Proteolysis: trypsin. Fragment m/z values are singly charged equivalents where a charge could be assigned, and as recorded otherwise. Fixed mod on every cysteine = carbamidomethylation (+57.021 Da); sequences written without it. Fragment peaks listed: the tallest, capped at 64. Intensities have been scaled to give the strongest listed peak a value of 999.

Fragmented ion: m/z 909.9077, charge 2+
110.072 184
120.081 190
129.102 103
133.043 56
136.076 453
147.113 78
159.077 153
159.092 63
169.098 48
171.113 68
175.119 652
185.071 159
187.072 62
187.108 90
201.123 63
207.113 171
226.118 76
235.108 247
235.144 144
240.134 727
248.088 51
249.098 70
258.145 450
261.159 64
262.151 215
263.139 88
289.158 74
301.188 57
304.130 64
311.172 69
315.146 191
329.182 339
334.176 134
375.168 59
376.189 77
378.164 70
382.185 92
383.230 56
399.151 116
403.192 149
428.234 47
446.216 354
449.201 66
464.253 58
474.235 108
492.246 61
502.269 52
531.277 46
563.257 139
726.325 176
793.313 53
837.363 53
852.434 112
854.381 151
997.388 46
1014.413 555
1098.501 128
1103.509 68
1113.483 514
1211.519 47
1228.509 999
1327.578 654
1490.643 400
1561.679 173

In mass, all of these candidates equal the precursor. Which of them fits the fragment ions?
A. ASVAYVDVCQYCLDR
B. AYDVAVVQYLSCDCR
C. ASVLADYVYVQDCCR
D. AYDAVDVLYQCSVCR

Option: A; peptide: ASVAYVDVCQYCLDR. Count the b and y ions that match: 14 for A, 3 for B, 4 for C and 2 for D.

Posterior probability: 0.99
Fragment annotation: {"immonium C(cam)": 133.043, "immonium Y": 136.076, "b2": 159.077, "internal SV-H2O": 169.098, "internal VA": 171.113, "y1": 175.119, "internal SV": 187.108, "internal AY-CO": 207.113, "internal AY": 235.108, "internal YV-CO": 235.144, "b3-H2O": 240.134, "b3": 258.145, "internal YV": 263.139, "a4": 301.188, "b4-H2O": 311.172, "b4": 329.182, "internal VAY": 334.176, "internal YVD": 378.164, "internal AYVD": 449.201, "a5": 464.253, "b5-H2O": 474.235, "b5": 492.246, "y4": 563.257, "y5": 726.325, "y6-NH3": 837.363, "y6": 854.381, "y7-NH3": 997.388, "y7": 1014.413, "y8": 1113.483, "y9": 1228.509, "y10": 1327.578, "y11": 1490.643, "y12": 1561.679}